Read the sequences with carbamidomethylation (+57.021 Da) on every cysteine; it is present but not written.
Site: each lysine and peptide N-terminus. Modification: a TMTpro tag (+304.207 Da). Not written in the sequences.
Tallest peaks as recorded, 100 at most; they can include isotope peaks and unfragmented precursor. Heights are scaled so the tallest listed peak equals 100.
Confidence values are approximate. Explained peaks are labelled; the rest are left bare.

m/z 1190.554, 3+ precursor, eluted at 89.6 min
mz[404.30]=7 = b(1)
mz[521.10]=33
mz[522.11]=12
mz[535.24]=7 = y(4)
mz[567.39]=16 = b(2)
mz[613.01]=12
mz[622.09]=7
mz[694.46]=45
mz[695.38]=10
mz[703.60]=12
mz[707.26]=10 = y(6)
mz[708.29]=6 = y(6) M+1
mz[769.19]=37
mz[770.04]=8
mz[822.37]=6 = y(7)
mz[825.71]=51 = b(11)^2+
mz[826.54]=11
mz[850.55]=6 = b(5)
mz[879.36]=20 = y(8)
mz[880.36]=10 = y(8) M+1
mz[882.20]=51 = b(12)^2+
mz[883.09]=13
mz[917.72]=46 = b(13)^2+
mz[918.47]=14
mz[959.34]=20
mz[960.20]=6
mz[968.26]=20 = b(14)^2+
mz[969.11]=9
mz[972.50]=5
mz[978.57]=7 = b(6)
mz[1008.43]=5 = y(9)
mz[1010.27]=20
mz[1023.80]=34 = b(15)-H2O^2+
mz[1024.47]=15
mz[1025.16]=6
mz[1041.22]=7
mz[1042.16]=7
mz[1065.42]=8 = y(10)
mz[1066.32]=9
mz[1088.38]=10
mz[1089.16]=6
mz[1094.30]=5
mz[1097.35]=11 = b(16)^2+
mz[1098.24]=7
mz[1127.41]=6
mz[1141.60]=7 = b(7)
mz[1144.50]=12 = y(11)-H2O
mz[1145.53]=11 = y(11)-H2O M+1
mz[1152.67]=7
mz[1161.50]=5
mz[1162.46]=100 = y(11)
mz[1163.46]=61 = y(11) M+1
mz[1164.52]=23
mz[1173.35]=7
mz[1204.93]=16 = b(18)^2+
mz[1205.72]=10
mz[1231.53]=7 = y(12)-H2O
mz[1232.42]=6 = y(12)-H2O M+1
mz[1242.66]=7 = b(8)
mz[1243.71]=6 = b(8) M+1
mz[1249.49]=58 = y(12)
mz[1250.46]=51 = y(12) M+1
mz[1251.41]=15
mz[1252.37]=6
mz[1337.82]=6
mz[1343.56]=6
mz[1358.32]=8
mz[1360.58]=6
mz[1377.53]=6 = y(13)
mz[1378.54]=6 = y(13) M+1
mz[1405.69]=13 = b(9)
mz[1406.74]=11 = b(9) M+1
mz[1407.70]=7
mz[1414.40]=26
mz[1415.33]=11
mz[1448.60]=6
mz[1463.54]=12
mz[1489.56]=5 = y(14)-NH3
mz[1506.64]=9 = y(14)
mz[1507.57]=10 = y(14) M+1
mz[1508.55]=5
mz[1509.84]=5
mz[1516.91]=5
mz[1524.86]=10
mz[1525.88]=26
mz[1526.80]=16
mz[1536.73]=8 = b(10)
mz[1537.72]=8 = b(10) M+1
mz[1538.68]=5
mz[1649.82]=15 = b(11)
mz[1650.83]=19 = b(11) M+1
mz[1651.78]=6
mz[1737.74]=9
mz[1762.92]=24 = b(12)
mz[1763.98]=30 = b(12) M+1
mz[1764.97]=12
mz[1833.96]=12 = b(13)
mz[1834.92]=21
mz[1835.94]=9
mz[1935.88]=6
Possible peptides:
  VYPGEQYTYMLLATEEQSPGEGDGN[+0.9840]CVTR 95%
Modifications: deamidation on N25
Molecular formula: C147[13C]7H234N36[15N]2O55S2
Bonds covered: 22 of 28
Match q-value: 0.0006
From protein: Ceruloplasmin (CP, P00450)
Taxon: Homo sapiens
Measured neutral mass: 3568.640 Da

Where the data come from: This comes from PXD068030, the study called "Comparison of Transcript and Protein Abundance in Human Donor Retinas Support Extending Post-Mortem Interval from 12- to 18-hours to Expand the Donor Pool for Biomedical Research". Source species: Homo sapiens. Sample details: material: retina (macular punch inferior to fovea); mixed in multiplex: post-mortem interval 12 h and 18 h, 7 donors; fraction: high pH fraction 22% acetonitrile. Proteolysis: trypsin. Spectra from Orbitrap Eclipse, fragmentation method CID. Fragment m/z values are accurate only to about 0.5.